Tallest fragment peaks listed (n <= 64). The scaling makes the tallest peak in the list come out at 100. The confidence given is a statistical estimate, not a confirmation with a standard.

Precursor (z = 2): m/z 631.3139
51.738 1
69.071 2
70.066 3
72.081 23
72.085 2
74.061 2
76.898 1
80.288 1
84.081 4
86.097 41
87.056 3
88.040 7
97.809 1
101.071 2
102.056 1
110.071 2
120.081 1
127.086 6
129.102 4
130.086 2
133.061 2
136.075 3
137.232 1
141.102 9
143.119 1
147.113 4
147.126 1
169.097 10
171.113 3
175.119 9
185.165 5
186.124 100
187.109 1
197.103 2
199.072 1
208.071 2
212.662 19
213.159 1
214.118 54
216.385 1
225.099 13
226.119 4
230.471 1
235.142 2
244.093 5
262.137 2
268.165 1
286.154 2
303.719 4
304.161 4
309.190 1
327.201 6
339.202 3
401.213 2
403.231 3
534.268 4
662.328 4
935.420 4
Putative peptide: NVIGSEQMVER (almost certain, 99%)
Precursor mass error: +0.0 ppm
Explained intensity: 68%
Bond coverage: 7 of 10
Protein: Nicotinamide phosphoribosyltransferase (FTRO_0012270, A0A3F3GWP9)
Location: 271-281
Organism: Fructobacillus tropaeoli
Measured neutral mass: 1260.613 Da
Order not shown by the fragments: N1-V2, G4-E6
Peaks accounted for: immonium V (72.081) | immonium L/I (86.097) | a1 (87.056) | immonium Q (101.071) | immonium E (102.056) | int. IG-CO (143.119) | int. IG (171.113) | y1 (175.119) | int. VI-CO (185.165) | a2 (186.124) | int. VI (213.159) | b2 (214.118) | y2-H2O (286.154) | y2 (304.161) | b3-H2O (309.190) | b3 (327.201) | y3 (403.231) | y4 (534.268) | y5 (662.328) | y8 (935.420)

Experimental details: The specimen is from Fructobacillus tropaeoli. Cell-free extract separated by SEC (Superdex 200) with ICP-MS detection of Se; main peak collected, reduced (DTT), alkylated (iodoacetamide), trypsin digested on filter; nanoLC C18 90 min gradient, Q Exactive HF MS/MS. The sample: strain: CRL 2034; material: cell-free extract; medium: MRSf; time: 24 h growth; extract: size-exclusion chromatography selenium peak fraction, trypsin digest. Proteins were proteolysed with trypsin. Which instrument and fragmentation? Q Exactive HF and HCD.